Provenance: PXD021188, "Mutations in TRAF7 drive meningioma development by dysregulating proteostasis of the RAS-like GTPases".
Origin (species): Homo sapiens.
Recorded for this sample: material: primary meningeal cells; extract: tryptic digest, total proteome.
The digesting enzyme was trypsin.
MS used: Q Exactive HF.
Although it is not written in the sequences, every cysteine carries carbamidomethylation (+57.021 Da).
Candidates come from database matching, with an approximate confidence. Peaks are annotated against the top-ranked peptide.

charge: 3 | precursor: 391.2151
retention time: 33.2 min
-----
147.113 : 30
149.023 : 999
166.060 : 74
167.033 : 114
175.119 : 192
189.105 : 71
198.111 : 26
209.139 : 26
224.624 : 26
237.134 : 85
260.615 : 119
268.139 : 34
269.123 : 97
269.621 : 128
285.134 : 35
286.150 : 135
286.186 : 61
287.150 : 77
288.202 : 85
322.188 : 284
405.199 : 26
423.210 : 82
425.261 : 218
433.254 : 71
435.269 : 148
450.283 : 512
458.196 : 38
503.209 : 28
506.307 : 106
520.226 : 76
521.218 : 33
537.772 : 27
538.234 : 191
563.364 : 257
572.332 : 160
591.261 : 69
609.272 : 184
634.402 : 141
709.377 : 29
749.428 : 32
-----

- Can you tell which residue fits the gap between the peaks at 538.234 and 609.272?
  Observed 71.038, residue mass 71.037, matched to alanine (A).

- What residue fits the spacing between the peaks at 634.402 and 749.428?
  Measured gap 115.026 versus residue mass 115.027: a match to aspartate (D).

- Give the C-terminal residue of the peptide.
  Lysine, i.e. K.

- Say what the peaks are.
    147.113 y_1 +K
  450.283 y_3 +FR
  563.364 y_4 +I
  634.402 y_5 +A
  749.428 y_6 +D
  286.150 b_2 +ER
  423.210 b_3 +H
  538.234 b_4 +D
  269.621 b_4²⁺
  609.272 b_5 +A
  286.186 y_2-NH3
  433.254 y_3-NH3
  268.139 b_2-H2O
  269.123 b_2-NH3
  405.199 b_3-H2O
  520.226 b_4-H2O
  260.615 b_4-H2O²⁺
  591.261 b_5-H2O

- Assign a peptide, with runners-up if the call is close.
  ERHDAIFRK
How sure: 0.99

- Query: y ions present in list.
  y1, y3, y4, y5 and y6.

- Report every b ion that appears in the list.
  b2, b3, b4 and b5.